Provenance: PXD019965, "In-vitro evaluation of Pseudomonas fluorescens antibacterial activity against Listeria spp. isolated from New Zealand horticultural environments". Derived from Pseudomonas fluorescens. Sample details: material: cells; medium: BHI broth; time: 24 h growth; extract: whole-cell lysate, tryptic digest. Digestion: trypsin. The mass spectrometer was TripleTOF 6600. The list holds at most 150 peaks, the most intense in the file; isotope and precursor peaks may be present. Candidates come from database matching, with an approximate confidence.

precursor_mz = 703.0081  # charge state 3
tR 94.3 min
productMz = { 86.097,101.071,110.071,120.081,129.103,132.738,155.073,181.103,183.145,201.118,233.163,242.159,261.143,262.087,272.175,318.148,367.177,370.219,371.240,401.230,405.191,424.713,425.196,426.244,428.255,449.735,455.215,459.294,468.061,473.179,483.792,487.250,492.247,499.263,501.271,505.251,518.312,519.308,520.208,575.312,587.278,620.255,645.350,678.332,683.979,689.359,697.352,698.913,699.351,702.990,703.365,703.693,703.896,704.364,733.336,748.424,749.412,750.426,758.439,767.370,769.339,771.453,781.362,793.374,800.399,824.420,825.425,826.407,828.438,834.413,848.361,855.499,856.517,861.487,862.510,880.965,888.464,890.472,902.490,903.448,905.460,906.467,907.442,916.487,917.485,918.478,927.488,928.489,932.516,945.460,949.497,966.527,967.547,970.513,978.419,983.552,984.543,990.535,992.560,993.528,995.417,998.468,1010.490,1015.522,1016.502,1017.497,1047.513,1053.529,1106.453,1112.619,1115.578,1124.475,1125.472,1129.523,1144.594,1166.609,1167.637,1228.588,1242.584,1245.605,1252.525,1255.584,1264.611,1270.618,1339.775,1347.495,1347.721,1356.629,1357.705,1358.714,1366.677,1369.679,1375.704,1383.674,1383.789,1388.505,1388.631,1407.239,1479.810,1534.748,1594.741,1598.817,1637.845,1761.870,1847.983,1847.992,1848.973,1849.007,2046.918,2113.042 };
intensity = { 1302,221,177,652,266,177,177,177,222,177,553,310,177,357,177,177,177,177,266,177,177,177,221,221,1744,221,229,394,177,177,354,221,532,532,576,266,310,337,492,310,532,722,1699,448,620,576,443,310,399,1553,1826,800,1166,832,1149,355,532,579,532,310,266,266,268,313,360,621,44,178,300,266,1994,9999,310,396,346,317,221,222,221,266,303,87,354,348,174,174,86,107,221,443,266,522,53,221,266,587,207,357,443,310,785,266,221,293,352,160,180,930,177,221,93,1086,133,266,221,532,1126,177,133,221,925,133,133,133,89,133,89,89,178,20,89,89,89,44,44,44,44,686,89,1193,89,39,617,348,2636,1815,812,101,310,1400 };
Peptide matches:
1. M[Oxidation]NPNFLDFEQPIADLQAK 99%
Molecular formula: C94H143N23O30S; Precursor error: -3.2 ppm; Backbone bonds with an ion: 11 of 17; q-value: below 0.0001; Species: Pseudomonas fluorescens; Neutral mass: 2106.002 Da; Residues whose order the peaks leave open: M1-N2, P3-N4, A13-D14, L15-K18
Assignments: 459.294 y4, 645.350 y6, 758.439 y7, 855.499 y8, 428.255 y8 2+, 983.552 y9, 1112.619 y10, 262.087 b2, 473.179 b4, 620.255 b5, 733.336 b6, 848.361 b7, 995.417 b8, 1124.475 b9, 1252.525 b10, 129.103 y1-H2O, 966.527 y9-NH3, 978.419 b8-NH3, 1106.453 b9-H2O, 520.208 DFEQ internal, 86.097 imm(L/I), 101.071 imm(Q), 120.081 imm(F), 1125.472 b9 13C
Another precursor seems to contribute: VRNEMGLTNVEIMVPFVR [z=3] - 370.219 b3, 499.263 b4, 518.312 y4, 748.424 y6